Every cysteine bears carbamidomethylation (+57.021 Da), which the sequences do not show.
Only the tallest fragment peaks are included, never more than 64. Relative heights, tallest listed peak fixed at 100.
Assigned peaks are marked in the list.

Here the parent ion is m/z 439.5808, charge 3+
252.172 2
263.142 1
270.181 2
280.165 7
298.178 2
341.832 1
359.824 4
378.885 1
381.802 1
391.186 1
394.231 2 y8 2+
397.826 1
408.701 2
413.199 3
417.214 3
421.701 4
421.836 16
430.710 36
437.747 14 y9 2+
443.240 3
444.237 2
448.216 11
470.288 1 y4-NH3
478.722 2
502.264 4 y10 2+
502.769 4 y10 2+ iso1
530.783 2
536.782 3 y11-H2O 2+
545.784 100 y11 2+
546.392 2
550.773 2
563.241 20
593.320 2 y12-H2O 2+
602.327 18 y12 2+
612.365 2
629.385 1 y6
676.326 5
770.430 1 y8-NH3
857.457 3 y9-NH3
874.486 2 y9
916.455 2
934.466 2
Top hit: IISESGTAAGVRR
Certainty: 0.99
Modified residues: none
Molecular formula: C54H97N19O19
Theoretical neutral mass: 1315.7208 Da
Precursor mass error: -0.2 ppm
Matched intensity: 52%
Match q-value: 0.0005
Observed mass: 1315.721 Da
Order not fixed by the main ion series: G6-T7, A8-R13

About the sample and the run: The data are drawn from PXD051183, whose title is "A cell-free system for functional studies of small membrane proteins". Sample: Escherichia coli. Small bacterial membrane proteins (MgrB, SafA, AcrZ) were made in a cell-free transcription-translation system with lipid sponge droplets, and their function was tested. The FLAG-tagged proteins were used as bait in in vitro co-immunoprecipitations with detergent-solubilized E. coli membranes from the matching knockout strains, or with purified PhoQ, and the bound proteins were identified by shotgun proteomics. The sample: extract: anti-FLAG magnetic bead pull-down. The peptides come from proteins digested with trypsin. Run on Orbitrap Exploris 480.